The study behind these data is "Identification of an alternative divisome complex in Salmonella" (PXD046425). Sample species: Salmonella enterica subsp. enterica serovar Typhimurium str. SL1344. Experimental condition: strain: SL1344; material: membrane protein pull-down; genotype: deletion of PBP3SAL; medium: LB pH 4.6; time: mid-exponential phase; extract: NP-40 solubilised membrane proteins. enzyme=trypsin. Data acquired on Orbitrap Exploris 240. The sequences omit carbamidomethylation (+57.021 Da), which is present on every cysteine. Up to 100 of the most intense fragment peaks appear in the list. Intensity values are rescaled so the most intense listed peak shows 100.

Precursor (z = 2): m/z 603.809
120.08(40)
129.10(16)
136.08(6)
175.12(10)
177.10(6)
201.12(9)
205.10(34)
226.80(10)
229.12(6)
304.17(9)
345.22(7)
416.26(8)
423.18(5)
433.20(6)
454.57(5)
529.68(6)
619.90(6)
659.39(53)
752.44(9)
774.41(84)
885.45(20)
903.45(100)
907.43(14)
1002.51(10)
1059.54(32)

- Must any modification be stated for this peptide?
  No reportable modification.

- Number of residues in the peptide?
  12 residues in total.

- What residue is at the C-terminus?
  Arginine, i.e. R.

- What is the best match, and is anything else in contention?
  FGVEDGSVAGLR
How sure: very high, 99%

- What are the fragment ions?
  120.08 [imm(F)] | 175.12 [y1] | 177.10 [a2] | 201.12 [int. VE-CO] | 205.10 [b2] | 229.12 [int. VE] | 304.17 [b3] | 345.22 [y3] | 416.26 [y4] | 659.39 [y7] | 774.41 [y8] | 885.45 [y9-H2O] | 903.45 [y9] | 1002.51 [y10] | 1059.54 [y11]

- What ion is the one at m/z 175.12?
  The ion observed at m/z 175.12 is y1. It represents the last residue (R), charge 1+.

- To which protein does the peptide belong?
  Trigger factor (tig, P66932, Salmonella typhimurium), residues 256 to 267 (other genes whose proteins hold it: 4).

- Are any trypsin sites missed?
  None.